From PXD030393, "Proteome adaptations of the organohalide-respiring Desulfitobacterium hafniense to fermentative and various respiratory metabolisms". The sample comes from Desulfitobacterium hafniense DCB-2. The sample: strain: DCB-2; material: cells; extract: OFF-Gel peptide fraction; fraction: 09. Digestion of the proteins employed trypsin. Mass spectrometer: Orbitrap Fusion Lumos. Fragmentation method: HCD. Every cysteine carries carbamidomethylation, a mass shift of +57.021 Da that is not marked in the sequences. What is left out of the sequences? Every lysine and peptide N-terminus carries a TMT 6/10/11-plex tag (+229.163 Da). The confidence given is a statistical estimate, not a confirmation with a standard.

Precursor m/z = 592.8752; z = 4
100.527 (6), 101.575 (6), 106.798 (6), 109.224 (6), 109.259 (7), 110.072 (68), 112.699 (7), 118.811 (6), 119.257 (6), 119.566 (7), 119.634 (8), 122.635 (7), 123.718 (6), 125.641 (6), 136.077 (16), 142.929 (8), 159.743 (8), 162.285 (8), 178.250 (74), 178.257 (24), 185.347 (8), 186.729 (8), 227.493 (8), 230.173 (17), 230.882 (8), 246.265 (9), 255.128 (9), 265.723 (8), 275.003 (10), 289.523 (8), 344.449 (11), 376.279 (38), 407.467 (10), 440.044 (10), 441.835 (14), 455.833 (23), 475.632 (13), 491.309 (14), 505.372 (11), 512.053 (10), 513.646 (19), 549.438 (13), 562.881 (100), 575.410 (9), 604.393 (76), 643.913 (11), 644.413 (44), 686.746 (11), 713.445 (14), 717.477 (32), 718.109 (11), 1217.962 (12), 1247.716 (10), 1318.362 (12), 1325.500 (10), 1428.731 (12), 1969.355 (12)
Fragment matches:
- y1, 376.279
- y2, 491.309
- y3, 604.393
- y4, 717.477
- b4++, 455.833
- b5++, 505.372
- b6++, 562.881
- b7++, 644.413
- b8+++, 475.632
- b9+++, 513.646
- immonium H, 110.072
- immonium Y, 136.077
- tag ion, 230.173
First choice: KLPLVDYHNLILDK
Conf.: 99%
Modifications: only the fixed ones
Elemental formula: C103[13C]12H189N22[15N]3O27
Error: +9.2 ppm
Intensity explained: 50%
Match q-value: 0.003
From protein: FAD:protein FMN transferase (Dhaf_1504, B8FP31)
Stretches of unproven order: K1-L4